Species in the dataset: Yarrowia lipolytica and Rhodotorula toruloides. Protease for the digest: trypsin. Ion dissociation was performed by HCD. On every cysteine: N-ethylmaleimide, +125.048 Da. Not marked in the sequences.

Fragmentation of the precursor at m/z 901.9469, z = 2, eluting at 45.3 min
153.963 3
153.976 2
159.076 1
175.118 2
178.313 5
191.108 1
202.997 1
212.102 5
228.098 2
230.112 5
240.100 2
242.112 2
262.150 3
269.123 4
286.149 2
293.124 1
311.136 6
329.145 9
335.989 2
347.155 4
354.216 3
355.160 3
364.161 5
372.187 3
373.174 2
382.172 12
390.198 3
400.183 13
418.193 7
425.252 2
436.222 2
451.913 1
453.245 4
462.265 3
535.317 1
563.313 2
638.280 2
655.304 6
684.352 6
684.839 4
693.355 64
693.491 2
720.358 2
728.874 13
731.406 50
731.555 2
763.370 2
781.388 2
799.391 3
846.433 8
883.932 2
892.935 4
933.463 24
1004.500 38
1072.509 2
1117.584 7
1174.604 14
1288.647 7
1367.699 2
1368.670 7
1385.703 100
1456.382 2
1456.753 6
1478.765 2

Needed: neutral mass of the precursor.
1801.879 Da, i.e. (m/z − 1.00728) × 2.

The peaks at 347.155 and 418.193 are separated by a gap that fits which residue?
The gap amounts to 71.038; the matching residue is alanine (A) at residue mass 71.037.

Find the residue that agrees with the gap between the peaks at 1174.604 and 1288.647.
Gap: 114.043 | Match: asparagine (N) | Residue mass: 114.043

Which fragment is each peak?
175.118 [y1 +R] | 262.150 [y2 +S] | 462.265 [y4 +SL] | 563.313 [y5 +T] | 731.406 [y7 +PA] | 846.433 [y8 +D] | 933.463 [y9 +S] | 1004.500 [y10 +A] | 1117.584 [y11 +L] | 1174.604 [y12 +G] | 1288.647 [y13 +N] | 1385.703 [y14 +P] | 693.355 [y14²⁺] | 1456.753 [y15 +A] | 728.874 [y15²⁺] | 159.076 [b2 +AS] | 347.155 [b4 +ST] | 418.193 [b5 +A] | 799.391 [b9] | 1367.699 [y14-H2O] | 1368.670 [y14-NH3] | 684.352 [y14-H2O²⁺] | 684.839 [y14-NH3²⁺] | 720.358 [y15-NH3²⁺] | 228.098 [b3-H2O] | 329.145 [b4-H2O] | 400.183 [b5-H2O] | 781.388 [b9-H2O] | 390.198 [a5] | 892.935 [precursor-H2O²⁺] | 212.102 [PN internal] | 269.123 [PNG internal] | 453.245 [PNGLA internal]

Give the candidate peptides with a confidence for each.
ASSTAPNGLASDPATSLSR (confidence 99%)

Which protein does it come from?
non-specific serine/threonine protein kinase (FGENESH: predicted gene_9.472, A0A0K3CLD7, Rhodotorula toruloides), residues 461 to 479; it is shared, with other genes numbering 1.

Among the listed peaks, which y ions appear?
y1, y2, y4, y5, y7, y8, y9, y10, y11, y12, y13, y14 and y15.